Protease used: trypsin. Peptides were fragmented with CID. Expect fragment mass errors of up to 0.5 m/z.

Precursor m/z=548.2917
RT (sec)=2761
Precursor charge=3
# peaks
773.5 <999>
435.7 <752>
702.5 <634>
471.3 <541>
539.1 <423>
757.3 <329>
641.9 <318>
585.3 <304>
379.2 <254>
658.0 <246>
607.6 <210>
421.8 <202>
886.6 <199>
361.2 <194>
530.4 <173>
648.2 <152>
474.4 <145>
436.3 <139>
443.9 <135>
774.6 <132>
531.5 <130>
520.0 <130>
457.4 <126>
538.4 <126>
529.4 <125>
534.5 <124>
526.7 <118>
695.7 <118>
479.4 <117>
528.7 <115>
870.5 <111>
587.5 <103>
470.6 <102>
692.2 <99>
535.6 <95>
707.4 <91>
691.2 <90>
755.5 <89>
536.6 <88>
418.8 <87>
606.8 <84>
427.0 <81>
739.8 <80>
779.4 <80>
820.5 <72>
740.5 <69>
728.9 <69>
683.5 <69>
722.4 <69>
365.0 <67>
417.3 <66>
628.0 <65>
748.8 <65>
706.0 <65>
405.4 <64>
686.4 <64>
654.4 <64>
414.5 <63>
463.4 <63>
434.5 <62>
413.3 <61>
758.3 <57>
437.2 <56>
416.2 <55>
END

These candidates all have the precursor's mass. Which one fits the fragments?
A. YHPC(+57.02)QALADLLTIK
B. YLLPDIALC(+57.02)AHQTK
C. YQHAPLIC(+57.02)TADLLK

Selected: A, YHPC(+57.02)QALADLLTIK.

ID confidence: 0.99
Annotated peaks: y3 (361.2), b6^2+ (379.2), b7^2+ (435.7), y8^2+ (443.9), y4-17 (457.4), b8^2+ (471.3), y4 (474.4), y9^2+ (479.4), b9^2+ (528.7), b10^2+ (585.3), y5 (587.5), b11^2+ (641.9), b5 (686.4), y6 (702.5), b6 (757.3), b6 isotope (758.3), y7 (773.5), y7 isotope (774.6), b7 (870.5), y8 (886.6)